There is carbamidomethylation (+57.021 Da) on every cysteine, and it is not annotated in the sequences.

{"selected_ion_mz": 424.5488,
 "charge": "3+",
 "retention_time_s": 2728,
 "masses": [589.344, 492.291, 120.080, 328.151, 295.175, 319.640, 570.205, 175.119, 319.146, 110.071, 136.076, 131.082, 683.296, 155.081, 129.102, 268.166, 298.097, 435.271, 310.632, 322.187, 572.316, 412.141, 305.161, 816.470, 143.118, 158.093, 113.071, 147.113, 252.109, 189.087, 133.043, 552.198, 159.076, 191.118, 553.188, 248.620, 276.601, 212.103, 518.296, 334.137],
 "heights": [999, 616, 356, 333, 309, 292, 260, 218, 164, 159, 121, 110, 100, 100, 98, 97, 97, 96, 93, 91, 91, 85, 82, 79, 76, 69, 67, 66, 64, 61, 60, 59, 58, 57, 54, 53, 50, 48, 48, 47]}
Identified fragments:
* 175.119 = y1
* 322.187 = y2
* 435.271 = y3
* 492.291 = y4
* 589.344 = y5
* 295.175 = y5++
* 816.470 = y7
* 159.076 = b2
* 570.205 = b5
* 683.296 = b6
* 158.093 = y1-NH3
* 305.161 = y2-NH3
* 572.316 = y5-NH3
* 552.198 = b5-H2O
* 553.188 = b5-NH3
* 276.601 = b5-H2O++
* 131.082 = a2
* 155.081 = int. PG
* 252.109 = int. HN
* 268.166 = int. LPG
* 298.097 = int. CH
* 412.141 = int. CHN
* 110.071 = H immonium
* 120.080 = F immonium
* 133.043 = C(cam) immonium
Proposed peptides:
1. GTCHNLPGLFR, 99%
Elemental formula: C55H86N18O15S
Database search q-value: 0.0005
Peptide ends: one end was not made by the enzyme

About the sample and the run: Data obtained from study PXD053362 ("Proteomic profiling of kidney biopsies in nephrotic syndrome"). The material is from Homo sapiens. The protein sample was treated with trypsin for digestion. The instrument was Orbitrap Exploris 480, and the fragmentation method was HCD.